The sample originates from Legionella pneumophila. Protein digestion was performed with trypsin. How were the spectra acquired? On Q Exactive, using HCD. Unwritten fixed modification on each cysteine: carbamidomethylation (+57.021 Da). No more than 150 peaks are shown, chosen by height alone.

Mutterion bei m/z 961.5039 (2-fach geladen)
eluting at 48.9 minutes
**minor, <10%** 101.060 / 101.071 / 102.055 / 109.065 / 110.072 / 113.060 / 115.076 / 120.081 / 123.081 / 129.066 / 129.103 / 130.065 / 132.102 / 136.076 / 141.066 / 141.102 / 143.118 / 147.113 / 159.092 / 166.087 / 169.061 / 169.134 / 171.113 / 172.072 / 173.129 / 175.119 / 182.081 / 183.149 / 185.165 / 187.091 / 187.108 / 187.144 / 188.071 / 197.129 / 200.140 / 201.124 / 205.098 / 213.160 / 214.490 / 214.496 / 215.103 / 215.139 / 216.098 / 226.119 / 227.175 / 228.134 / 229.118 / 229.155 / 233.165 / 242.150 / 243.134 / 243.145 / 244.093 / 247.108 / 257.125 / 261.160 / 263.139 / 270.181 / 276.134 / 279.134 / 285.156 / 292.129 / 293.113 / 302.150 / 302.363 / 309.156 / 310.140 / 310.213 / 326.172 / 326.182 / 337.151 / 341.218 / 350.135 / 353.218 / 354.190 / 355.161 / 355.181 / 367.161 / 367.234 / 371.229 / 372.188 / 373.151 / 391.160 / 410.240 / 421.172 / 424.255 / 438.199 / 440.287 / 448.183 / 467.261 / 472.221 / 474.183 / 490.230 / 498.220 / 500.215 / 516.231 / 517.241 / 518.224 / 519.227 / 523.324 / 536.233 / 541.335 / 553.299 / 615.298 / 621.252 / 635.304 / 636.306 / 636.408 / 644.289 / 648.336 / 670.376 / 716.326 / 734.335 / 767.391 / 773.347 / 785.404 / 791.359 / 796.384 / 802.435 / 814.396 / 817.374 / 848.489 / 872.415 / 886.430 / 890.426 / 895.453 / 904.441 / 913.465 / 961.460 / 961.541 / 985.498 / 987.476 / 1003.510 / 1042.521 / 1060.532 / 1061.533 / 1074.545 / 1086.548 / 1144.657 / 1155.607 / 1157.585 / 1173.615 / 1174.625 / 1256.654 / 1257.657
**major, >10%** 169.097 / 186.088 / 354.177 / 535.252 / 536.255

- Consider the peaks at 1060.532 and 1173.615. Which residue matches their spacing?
  Gap of 113.083 observed, consistent with residue mass 113.084 for leucine or isoleucine (L/I).

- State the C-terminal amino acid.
  That is tyrosine (Y).

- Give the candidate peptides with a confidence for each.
  VAVGLTEDQFITIPAGQY (99%)

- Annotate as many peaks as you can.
  182.081 [y(1)]; 310.140 [y(2)]; 367.161 [y(3)]; 438.199 [y(4)]; 535.252 [y(5)]; 648.336 [y(6)]; 171.113 [b(2)]; 270.181 [b(3)]; 440.287 [b(5)]; 541.335 [b(6)]; 670.376 [b(7)]; 785.404 [b(8)]; 913.465 [b(9)]; 1060.532 [b(10)]; 1173.615 [b(11)]; 292.129 [y(2)-H2O]; 293.113 [y(2)-NH3]; 350.135 [y(3)-NH3]; 421.172 [y(4)-NH3]; 518.224 [y(5)-NH3]; 523.324 [b(6)-H2O]; 767.391 [b(8)-H2O]; 895.453 [b(9)-H2O]; 1042.521 [b(10)-H2O]; 1155.607 [b(11)-H2O]; 1256.654 [b(12)-H2O]; 143.118 [a(2)]; 129.066 [AG internal]; 141.102 [PA-CO internal]; 169.097 [PA internal]; 186.088 [GQ internal]; 187.144 [LT-CO internal]; 197.129 [LT-H2O internal]; 215.139 [LT internal]; 216.098 [DQ-CO internal]; 226.119 [PAG internal]; 228.134 [AVG internal]; 233.165 [FI-CO internal]; 244.093 [DQ internal]; 257.125 [AGQ internal]; 261.160 [FI internal]; 276.134 [QF internal]; 341.218 [AVGL internal]; 354.177 [PAGQ internal]; 371.229 [VGLT internal]; 391.160 [DQF internal]; 474.183 [TEDQ internal]; 101.071 [imm. Q]; 102.055 [imm. E]; 120.081 [imm. F]; 136.076 [imm. Y]; 187.091 [GQ internal isotope]; 355.181 [PAGQ internal isotope]; 519.227 [y(5)-NH3 isotope]; 536.255 [y(5) isotope]; 1061.533 [b(10) isotope]; 1174.625 [b(11) isotope]; 1257.657 [b(12)-H2O isotope]

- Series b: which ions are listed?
  b2, b3, b5, b6, b7, b8, b9, b10 and b11.

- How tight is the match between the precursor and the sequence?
  The calculated value is m/z 961.4989, and the resulting error is +5.2 ppm.

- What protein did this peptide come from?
  serine-type D-Ala-D-Ala carboxypeptidase (JBK99_02155, A0A4T1ZLM0), residues 344 to 361; number of other genes with the same peptide: 2.

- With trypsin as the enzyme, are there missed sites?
  There are none.